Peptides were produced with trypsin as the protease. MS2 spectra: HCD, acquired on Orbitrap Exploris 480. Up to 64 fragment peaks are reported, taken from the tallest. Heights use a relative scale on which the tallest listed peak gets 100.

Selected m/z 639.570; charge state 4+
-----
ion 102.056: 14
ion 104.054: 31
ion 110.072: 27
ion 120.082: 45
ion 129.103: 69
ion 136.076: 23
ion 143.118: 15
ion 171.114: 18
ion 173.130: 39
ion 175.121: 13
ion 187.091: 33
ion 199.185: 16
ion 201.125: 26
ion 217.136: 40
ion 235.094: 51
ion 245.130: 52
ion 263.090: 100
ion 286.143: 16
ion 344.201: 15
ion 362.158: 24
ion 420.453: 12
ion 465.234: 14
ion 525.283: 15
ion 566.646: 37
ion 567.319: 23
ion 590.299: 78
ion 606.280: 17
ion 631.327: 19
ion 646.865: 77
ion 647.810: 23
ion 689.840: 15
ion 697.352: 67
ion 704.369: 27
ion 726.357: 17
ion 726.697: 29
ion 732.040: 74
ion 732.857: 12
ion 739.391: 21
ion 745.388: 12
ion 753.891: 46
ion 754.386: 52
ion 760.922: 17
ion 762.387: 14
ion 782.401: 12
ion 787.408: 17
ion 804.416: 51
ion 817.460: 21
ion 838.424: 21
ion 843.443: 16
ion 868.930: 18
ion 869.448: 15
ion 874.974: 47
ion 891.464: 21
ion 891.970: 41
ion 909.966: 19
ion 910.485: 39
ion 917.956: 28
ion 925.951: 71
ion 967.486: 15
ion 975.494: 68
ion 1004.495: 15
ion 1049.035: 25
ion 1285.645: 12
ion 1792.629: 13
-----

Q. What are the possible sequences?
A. MMVPFVNETLVDFRQESNRDK [almost certain]

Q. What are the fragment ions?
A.
590.299: y(9)²⁺
647.810: y(10)²⁺
697.352: y(11)²⁺
465.234: y(11)³⁺
753.891: y(12)²⁺
804.416: y(13)²⁺
868.930: y(14)²⁺
925.951: y(15)²⁺
975.494: y(16)²⁺
1049.035: y(17)²⁺
732.040: y(18)³⁺
263.090: b(2)
362.158: b(3)
606.280: b(5)
129.103: y(1)-H2O
745.388: y(12)-NH3²⁺
235.094: a(2)
217.136: PF-CO internal
245.130: PF internal
344.201: VPF internal
102.056: Imm-E
104.054: Imm-M
120.082: Imm-F
754.386: y(12)²⁺+i